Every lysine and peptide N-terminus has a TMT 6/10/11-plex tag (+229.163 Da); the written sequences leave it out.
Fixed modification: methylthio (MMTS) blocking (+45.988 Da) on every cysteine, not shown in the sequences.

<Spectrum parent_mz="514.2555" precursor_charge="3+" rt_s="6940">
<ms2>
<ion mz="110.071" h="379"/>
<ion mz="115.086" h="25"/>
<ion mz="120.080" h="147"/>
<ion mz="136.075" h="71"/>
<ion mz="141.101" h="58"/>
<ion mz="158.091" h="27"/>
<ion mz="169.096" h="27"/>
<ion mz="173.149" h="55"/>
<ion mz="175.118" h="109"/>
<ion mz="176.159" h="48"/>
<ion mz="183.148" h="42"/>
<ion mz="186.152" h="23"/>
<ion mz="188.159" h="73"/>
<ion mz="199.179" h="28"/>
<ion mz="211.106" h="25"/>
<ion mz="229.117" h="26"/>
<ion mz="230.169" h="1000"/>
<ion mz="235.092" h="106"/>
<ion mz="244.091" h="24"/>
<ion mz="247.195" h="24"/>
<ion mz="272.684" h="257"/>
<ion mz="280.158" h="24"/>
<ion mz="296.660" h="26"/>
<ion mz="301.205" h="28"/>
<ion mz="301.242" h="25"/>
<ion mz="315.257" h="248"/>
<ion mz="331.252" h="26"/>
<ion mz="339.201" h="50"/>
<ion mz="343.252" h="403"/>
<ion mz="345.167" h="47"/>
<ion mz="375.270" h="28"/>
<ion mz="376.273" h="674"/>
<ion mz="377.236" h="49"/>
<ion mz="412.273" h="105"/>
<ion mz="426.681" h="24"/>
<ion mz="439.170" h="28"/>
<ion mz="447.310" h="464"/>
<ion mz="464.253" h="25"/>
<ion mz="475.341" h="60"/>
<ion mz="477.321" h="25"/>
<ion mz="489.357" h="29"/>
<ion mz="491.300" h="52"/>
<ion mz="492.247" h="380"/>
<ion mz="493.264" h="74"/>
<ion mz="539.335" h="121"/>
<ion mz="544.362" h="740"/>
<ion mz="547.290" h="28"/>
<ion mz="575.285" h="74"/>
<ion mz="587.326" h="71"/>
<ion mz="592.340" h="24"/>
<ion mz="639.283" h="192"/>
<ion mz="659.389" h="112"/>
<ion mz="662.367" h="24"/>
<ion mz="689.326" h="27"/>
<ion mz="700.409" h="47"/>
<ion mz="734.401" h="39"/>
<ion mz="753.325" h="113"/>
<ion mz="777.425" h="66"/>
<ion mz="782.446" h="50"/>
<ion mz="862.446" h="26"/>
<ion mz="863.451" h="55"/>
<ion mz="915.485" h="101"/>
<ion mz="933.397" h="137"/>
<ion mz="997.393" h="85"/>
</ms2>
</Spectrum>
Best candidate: ICM(ox)NEDPAK 99%
Elemental formula: C58[13C]8H111N13[15N]2O20S3 | Precursor mass error: -3.5 ppm | Backbone bonds with an ion: 8 of 8 | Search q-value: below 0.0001 | Order not fixed by the main ion series: none
Fragment ions: 141.101 is internal PA-CO, 169.096 is internal PA, 230.169 is tag ion, 244.091 is internal NE, 272.684 is y3^2+, 315.257 is a1, 343.252 is b1, 376.273 is y1, 447.310 is y2, 464.253 is a2, 492.247 is b2, 544.362 is y3, 575.285 is b3-CH4SO, 639.283 is b3, 659.389 is y4, 689.326 is b4-CH4SO, 753.325 is b4, 933.397 is b6-CH4SO, 997.393 is b6

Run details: Species in the dataset: Mus musculus and Rattus norvegicus. The proteins underwent trypsin digestion. MS instrument: Q Exactive HF.